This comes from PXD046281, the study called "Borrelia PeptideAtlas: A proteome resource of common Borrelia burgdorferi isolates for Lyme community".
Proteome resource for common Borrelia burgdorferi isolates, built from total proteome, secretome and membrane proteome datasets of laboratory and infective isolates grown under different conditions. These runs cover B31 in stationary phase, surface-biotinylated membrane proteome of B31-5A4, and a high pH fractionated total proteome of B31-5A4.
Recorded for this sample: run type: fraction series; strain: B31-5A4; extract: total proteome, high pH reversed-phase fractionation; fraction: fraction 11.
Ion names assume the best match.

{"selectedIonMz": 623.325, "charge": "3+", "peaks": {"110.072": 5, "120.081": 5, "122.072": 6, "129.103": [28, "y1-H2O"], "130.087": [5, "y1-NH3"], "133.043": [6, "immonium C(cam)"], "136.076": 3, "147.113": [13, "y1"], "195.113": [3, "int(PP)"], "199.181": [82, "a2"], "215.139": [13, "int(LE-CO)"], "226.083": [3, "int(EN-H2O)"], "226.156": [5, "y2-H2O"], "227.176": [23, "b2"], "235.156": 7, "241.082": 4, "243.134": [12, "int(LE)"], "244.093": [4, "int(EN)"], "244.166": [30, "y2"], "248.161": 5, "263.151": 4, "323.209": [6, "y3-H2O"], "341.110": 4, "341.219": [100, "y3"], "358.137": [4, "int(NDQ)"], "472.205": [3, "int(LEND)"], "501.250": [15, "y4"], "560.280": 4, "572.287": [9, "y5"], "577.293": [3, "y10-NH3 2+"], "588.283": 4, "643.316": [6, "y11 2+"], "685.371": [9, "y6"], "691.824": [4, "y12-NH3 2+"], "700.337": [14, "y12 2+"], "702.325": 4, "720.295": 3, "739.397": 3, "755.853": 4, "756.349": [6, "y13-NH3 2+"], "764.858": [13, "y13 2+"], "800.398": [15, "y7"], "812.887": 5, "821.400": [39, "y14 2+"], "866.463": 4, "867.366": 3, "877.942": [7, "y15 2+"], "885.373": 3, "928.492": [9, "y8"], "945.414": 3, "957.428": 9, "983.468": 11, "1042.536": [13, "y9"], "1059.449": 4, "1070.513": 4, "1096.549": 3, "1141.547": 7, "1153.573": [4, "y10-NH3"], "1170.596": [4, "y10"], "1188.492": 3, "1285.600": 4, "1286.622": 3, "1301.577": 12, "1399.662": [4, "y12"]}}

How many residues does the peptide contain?
Residues: 16.

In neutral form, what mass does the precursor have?
Neutral mass = 3 × (m/z − 1.00728) = 1866.953 Da.

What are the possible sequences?
  IILENDQNKDLAC[+57.0215]PPK - 0.99